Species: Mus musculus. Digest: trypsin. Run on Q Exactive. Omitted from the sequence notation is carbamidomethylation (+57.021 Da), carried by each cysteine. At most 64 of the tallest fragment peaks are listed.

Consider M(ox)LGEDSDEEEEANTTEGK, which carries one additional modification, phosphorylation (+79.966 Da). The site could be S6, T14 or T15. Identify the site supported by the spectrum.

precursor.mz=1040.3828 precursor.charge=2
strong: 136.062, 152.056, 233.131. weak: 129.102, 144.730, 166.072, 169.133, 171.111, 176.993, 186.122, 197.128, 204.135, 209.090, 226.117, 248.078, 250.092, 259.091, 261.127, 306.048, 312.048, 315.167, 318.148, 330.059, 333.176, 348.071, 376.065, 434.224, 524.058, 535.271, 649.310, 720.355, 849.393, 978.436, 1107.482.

S6 fits y6 at 649.310, y7 at 720.355 and y9 at 978.436; the alternative, T14, fails to. Placement on S6 fits y6 at 649.310, y7 at 720.355 and y9 at 978.436; placement on T15 does not. The site is S6, that is, M(ox)LGEDS(ph)DEEEEANTTEGK.

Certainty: 99%
Identified fragments: {"y2 +GK": 204.135, "y3 +E": 333.176, "y4 +T": 434.224, "y5 +T": 535.271, "y6 +N": 649.310, "y7 +A": 720.355, "y8 +E": 849.393, "y9 +E": 978.436, "y10 +E": 1107.482, "b2 +M(ox)L": 261.127, "b3 +G": 318.148, "y1-H2O": 129.102, "y2-H2O": 186.122, "y3-H2O": 315.167, "b2-CH4SO": 197.128, "a2": 233.131, "internal-LG": 171.111, "internal-EE": 259.091}